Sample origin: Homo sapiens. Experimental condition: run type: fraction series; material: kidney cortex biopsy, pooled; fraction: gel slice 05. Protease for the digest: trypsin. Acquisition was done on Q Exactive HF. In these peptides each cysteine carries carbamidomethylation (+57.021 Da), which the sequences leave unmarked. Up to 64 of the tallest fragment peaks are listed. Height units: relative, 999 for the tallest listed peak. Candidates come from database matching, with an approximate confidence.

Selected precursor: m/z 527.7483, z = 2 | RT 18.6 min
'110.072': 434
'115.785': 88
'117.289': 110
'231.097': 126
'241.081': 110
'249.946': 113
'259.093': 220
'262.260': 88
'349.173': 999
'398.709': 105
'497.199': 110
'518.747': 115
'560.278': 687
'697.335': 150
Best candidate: EEVHGEAQR, good
Modified residues: none
Formula: C42H67N15O17
Monoisotopic mass: 1053.4839 Da
Precursor mass error: -1.8 ppm
Matched intensity: 85%
Precursor neutral mass: 1053.482 Da
Residues the ladder does not order: G5-R9
Fragment ions:
'110.072': 434 "Imm-H"
'115.785': 88 "?"
'117.289': 110 "?"
'231.097': 126 "a2"
'241.081': 110 "b2-H2O"
'249.946': 113 "?"
'259.093': 220 "b2"
'262.260': 88 "?"
'349.173': 999 "y6²⁺"
'398.709': 105 "y7²⁺"
'497.199': 110 "?"
'518.747': 115 "precursor-H2O²⁺"
'560.278': 687 "y5"
'697.335': 150 "y6"